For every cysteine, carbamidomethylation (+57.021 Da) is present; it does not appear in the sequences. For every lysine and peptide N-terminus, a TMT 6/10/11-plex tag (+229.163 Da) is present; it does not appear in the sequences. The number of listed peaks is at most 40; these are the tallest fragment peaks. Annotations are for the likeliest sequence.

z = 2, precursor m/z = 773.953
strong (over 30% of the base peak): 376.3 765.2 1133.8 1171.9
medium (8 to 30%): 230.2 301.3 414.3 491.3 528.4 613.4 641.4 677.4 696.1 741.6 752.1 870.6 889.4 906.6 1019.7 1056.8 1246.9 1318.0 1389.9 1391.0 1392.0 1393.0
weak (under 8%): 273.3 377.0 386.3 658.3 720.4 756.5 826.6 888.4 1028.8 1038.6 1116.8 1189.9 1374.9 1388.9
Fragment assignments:
1171.9,b8
376.3,y1
765.2,prec-H2O++
1133.8,y7
528.4,b3
641.4,b4
1246.9,y8
677.4,y3
414.3,b2
301.3,b1
870.6,b6
1019.7,y6
906.6,y5
491.3,y2
889.4,y5-NH3
1056.8,b7
741.6,a5
273.3,a1
888.4,y5-H2O
386.3,a2
1116.8,y7-NH3
1028.8,a7
1038.6,b7-H2O
Call: AINLQTWDK
Chance of being right: 0.99
Molecular formula: C65[13C]8H117N15[15N]2O19
Calculated mass: 1545.8921 Da
Intensity explained: 76%
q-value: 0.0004
Source protein: glutamate--tRNA ligase (PAPYR_6554, A0ABQ8UM84)
Taxon: Paratrimastix pyriformis
Precursor neutral mass: 1545.891 Da
Order not fixed by the main ion series: Q5-T6

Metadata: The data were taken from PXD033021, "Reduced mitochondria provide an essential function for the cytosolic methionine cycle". Species of origin: Paratrimastix pyriformis. Conditions of this sample: material: cells; tmt channels: differential centrifugation subcellular fractions (LOPIT). Peptides were generated by digestion with trypsin. For these measurements the instrument was Orbitrap Fusion and fragmentation was done by CID. MS2 resolution: low (0.5 m/z tolerance).